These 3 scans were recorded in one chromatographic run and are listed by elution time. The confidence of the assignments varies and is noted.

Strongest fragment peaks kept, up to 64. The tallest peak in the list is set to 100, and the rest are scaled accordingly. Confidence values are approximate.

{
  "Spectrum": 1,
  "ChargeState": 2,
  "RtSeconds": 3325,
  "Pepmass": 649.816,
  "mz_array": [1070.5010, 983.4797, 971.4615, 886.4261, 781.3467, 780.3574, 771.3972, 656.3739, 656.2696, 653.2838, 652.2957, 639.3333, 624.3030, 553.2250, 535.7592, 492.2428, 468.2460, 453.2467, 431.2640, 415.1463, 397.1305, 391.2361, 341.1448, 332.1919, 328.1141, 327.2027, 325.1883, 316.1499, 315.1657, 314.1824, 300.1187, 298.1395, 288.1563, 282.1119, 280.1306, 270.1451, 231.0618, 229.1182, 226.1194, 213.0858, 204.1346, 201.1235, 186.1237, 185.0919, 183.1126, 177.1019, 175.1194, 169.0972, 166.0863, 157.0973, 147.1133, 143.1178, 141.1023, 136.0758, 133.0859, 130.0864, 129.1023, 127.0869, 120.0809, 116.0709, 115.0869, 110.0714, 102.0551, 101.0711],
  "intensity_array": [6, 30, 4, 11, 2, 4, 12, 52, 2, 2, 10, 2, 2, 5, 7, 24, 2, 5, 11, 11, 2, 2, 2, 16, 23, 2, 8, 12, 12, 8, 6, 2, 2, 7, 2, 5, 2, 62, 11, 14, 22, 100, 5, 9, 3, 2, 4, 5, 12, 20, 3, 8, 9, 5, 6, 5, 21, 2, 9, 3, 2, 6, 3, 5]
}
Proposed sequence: unknown

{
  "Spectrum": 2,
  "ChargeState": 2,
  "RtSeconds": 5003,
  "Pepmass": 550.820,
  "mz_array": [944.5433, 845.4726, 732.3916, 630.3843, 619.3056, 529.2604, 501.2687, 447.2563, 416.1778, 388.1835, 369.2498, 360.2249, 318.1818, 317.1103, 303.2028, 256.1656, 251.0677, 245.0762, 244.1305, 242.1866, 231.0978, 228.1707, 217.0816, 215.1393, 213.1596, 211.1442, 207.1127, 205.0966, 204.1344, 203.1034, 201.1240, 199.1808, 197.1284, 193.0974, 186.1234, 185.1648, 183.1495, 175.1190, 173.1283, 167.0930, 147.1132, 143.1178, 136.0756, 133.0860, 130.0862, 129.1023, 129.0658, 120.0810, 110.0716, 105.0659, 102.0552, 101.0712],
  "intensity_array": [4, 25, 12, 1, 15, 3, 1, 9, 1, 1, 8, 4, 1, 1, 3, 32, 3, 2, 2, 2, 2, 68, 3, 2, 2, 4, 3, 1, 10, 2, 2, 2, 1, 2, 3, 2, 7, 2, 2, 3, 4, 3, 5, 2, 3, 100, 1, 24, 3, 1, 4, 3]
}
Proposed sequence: [Carbamidomethyl]-VVLIGDSGVGK
Conf.: 85%
Interpreted peaks: y1 (147.1132) | y2 (204.1344) | y3 (303.2028) | y4 (360.2249) | y5 (447.2563) | y7 (619.3056) | y8 (732.3916) | y9 (845.4726) | y10 (944.5433) | b2 (256.1656) | b3 (369.2498) | y1-NH3 (130.0862) | y2-H2O (186.1234) | a1 (129.1023) | a2 (228.1707) | internal VL-CO (185.1648) | internal VL (213.1596) | internal SGV (244.1305) | internal GDSG (317.1103)

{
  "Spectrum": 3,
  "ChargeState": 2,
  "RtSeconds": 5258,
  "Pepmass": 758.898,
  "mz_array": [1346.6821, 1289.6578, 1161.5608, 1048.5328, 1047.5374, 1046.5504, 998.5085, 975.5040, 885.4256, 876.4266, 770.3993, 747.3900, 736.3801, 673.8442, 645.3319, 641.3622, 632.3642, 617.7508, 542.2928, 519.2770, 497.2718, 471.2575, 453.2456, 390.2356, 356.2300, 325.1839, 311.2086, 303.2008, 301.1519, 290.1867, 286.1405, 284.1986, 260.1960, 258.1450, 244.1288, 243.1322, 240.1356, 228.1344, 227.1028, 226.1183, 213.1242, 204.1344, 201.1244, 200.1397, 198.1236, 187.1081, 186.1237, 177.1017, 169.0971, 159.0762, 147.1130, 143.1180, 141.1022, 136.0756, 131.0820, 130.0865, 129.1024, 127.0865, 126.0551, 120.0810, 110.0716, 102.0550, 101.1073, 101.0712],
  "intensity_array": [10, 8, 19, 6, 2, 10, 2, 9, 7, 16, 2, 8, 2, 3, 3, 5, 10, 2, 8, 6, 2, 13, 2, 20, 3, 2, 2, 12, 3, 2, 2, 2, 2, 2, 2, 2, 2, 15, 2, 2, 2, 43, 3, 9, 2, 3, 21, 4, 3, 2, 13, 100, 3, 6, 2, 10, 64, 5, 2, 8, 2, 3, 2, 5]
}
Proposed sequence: [Carbamidomethyl]-LGKDAVEDLESVGK
Conf.: 90%
Interpreted peaks: y1 (147.1130) | y2 (204.1344) | y3 (303.2008) | y4 (390.2356) | y5 (519.2770) | y6 (632.3642) | y7 (747.3900) | y8 (876.4266) | y9 (975.5040) | y11 (1161.5608) | y12 (1289.6578) | y12 2+ (645.3319) | y13 (1346.6821) | y13 2+ (673.8442) | b2 (228.1344) | b3 (356.2300) | b4 (471.2575) | b5 (542.2928) | b6 (641.3622) | b7 (770.3993) | b8 (885.4256) | b9 (998.5085) | y1-H2O (129.1024) | y1-NH3 (130.0865) | y2-H2O (186.1237) | y2-NH3 (187.1081) | b4-H2O (453.2456) | a1 (143.1180) | a2 (200.1397) | internal LE (243.1322) | internal KD (244.1288) | internal DAV (286.1405) | internal GKD (301.1519) | immonium K (101.1073) | immonium E (102.0550)

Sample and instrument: Taxonomy: Homo sapiens. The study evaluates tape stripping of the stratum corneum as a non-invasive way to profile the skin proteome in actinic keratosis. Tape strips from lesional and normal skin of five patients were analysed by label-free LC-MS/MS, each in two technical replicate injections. Sample details: material: skin stratum corneum (tape strip); clinical group: normal skin. The protease here was trypsin. Fragmentation by HCD; spectra measured on Q Exactive.